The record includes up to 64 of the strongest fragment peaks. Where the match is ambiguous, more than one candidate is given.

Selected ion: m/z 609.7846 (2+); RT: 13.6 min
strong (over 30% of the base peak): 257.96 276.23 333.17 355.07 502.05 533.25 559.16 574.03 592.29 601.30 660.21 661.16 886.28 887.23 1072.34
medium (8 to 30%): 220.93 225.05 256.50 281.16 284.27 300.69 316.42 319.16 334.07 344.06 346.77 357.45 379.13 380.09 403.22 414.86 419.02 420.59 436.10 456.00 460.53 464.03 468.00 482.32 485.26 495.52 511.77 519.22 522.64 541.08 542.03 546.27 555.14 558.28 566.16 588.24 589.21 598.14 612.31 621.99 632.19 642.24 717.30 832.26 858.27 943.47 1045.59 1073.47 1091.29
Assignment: TREDSAPEGEK
Posterior probability: 99%
Modified residues: none | Molecular formula: C48H79N15O22 | Calculated monoisotopic mass: 1217.5524 Da | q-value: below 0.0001 | Protein: DNA polymerase III PolC-type (polC, P13267) | Residues: 323-333 | Organism: Bacillus subtilis
What each peak is: 257.96 b2 | 276.23 y2 | 333.17 y3 | 502.05 b4 | 559.16 y5 | 589.21 b5 | 632.19 a6 | 642.24 b6-H2O | 660.21 b6 | 661.16 b6 13C | 717.30 y7 | 832.26 y8 | 858.27 a8 | 886.28 b8 | 887.23 b8 13C | 1072.34 b10 | 1073.47 b10 13C

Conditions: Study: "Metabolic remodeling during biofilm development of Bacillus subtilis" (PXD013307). Source species: Bacillus subtilis subsp. subtilis NCIB 3610 = ATCC 6051 = DSM 10. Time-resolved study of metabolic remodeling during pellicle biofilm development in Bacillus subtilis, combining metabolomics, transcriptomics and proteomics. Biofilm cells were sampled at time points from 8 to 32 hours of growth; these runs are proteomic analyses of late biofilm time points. Sample conditions: strain: NCIB 3610; material: pellicle biofilm cells; time: 32 h. Digest: trypsin. The peptide ions were fragmented by HCD. Fragments were measured at unit resolution, so match them within 0.5 m/z.